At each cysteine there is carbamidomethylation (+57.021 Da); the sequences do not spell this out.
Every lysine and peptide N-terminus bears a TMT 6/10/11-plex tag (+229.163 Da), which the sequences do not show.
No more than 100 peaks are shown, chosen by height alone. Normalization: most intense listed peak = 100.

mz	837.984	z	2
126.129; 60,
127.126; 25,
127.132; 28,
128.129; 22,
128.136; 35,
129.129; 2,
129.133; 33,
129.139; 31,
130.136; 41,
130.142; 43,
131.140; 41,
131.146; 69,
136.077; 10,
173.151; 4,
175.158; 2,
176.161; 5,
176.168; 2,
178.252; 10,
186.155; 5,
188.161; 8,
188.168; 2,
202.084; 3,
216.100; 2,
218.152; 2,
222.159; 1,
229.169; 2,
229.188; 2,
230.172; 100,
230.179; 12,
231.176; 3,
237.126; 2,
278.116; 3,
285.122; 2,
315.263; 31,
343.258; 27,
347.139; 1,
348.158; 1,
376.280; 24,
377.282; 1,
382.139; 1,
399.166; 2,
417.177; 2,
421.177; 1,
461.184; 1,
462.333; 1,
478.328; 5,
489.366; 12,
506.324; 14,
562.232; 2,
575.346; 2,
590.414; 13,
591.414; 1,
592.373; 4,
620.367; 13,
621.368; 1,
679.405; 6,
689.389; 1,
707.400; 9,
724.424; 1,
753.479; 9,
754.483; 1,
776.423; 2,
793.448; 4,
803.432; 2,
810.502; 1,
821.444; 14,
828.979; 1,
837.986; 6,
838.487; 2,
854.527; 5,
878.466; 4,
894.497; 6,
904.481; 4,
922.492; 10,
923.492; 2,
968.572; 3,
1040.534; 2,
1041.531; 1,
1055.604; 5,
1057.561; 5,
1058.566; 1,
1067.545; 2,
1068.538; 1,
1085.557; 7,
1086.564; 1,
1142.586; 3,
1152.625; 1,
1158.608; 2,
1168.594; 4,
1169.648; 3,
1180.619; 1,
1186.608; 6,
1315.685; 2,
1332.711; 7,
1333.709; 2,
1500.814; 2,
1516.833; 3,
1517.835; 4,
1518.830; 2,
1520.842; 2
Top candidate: IYNSNTYTLK
ID confidence: almost certain, 99%
Modifications: only the fixed ones
Elemental formula: C71[13C]8H125N15[15N]2O22
Theoretical neutral mass: 1673.9394 Da
Matched intensity: 89%
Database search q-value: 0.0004
Protein's organism: Desulfitobacterium hafniense
Fragment assignments: 126.129 = reporter, 127.126 = reporter, 127.132 = reporter, 128.129 = reporter, 128.136 = reporter, 129.129 = reporter, 129.133 = reporter, 129.139 = reporter, 130.136 = reporter, 130.142 = reporter, 131.140 = reporter, 131.146 = reporter, 136.077 = imm(Y), 202.084 = internal-NS, 216.100 = internal-NT, 230.172 = cleaved tag, 231.176 = cleaved tag iso1, 278.116 = internal-YN, 315.263 = a(1)+, 343.258 = b(1)+, 376.280 = y(1)+, 377.282 = y(1)+ iso1, 417.177 = internal-NSNT, 478.328 = a(2)+, 489.366 = y(2)+, 506.324 = b(2)+, 590.414 = y(3)+, 591.414 = y(3)+ iso1, 592.373 = a(3)+, 620.367 = b(3)+, 621.368 = b(3)+ iso1, 679.405 = a(4)+, 689.389 = b(4)-H2O+, 707.400 = b(4)+, 753.479 = y(4)+, 754.483 = y(4)+ iso1, 793.448 = a(5)+, 803.432 = b(5)-H2O+, 821.444 = b(5)+, 828.979 = precursor-H2O++, 837.986 = precursor++, 838.487 = precursor++ iso1, 854.527 = y(5)+, 894.497 = a(6)+, 904.481 = b(6)-H2O+, 922.492 = b(6)+, 923.492 = b(6)+ iso1, 968.572 = y(6)+, 1055.604 = y(7)+, 1057.561 = a(7)+, 1058.566 = a(7)+ iso1, 1067.545 = b(7)-H2O+, 1085.557 = b(7)+, 1086.564 = b(7)+ iso1, 1152.625 = y(8)-NH3+, 1158.608 = a(8)+, 1168.594 = b(8)-H2O+, 1169.648 = y(8)+, 1186.608 = b(8)+, 1315.685 = y(9)-NH3+, 1332.711 = y(9)+, 1333.709 = y(9)+ iso1

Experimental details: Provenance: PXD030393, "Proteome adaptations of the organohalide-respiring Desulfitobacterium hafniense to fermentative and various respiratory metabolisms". The sample analysed here came from Desulfitobacterium hafniense DCB-2. The sample: strain: DCB-2; material: cells; extract: OFF-Gel peptide fraction; fraction: 12. The proteins were cleaved with trypsin. Instrument = Orbitrap Fusion Lumos; fragmentation = HCD.